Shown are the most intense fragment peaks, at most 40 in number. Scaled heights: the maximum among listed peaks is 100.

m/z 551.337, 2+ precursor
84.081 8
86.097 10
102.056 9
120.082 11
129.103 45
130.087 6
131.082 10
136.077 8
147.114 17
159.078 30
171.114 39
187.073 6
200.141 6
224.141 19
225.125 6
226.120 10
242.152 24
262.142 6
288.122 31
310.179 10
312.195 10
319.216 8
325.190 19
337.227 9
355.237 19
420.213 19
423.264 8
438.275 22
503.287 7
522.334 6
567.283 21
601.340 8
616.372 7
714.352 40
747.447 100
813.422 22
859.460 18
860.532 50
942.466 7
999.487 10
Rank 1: (ac)-AKLPQVIYK
How sure: likely
Neutral mass: 1100.659 Da
Peak assignments: K-NH3 immonium 84.081, L/I immonium 86.097, y1-H2O 129.103, y1-NH3 130.087, Y immonium 136.077, y1 147.114, b2-H2O 224.141, b2-NH3 225.125, int(PQ) 226.120, b2 242.152, y2 310.179, int(PQV) 325.190, b3-H2O 337.227, b3 355.237, y3 423.264, int(LPQV) 438.275, y4 522.334, int(PQVIY) 601.340, y6 747.447, y7 860.532

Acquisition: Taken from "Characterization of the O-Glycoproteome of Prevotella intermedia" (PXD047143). In terms of species, the sample is from Prevotella intermedia ATCC 25611 = DSM 20706. Sample conditions: strain: ATCC 25611. For digestion, trypsin was used. Note that the instrument was Orbitrap Fusion Lumos.